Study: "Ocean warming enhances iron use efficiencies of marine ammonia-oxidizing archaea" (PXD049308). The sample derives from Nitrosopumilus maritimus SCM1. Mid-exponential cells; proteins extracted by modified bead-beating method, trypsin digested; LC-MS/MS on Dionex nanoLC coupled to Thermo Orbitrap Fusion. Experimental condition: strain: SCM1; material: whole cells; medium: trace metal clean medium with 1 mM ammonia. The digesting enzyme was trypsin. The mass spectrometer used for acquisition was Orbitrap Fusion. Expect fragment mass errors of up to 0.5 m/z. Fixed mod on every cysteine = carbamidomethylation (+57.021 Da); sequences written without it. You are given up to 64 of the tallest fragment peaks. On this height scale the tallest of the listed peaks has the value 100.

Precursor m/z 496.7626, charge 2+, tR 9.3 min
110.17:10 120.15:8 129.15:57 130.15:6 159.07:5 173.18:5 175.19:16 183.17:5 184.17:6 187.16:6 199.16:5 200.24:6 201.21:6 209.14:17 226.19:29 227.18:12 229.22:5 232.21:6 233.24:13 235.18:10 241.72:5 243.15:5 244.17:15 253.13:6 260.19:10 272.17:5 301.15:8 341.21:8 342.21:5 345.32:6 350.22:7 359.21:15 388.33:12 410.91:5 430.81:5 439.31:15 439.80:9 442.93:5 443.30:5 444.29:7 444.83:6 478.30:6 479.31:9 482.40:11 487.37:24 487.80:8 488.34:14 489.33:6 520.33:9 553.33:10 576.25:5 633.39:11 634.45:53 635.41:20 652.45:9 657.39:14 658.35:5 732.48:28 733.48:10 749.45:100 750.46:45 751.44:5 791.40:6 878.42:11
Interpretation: DKDFVNVR
P(correct): 99%
Elemental formula: C43H69N13O14
Error: +2.0 ppm
Backbone bonds with an ion: 6 of 7
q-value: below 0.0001
Organism: Nitrosopumilus maritimus
Precursor neutral mass: 991.511 Da
Stretches of unproven order: N6-V7
Labelled peaks:
ion	m/z
imm. F	120.15
y1	175.19
b2-H2O	226.19
b2	244.17
b3-H2O	341.21
b3	359.21
y3	388.33
y7++	439.31
a4	478.30
y4	487.37
precursor-H2O++	487.80
y5	634.45
y5 M+1	635.41
y6-NH3	732.48
y6-NH3 M+1	733.48
y6	749.45
y6 M+1	750.46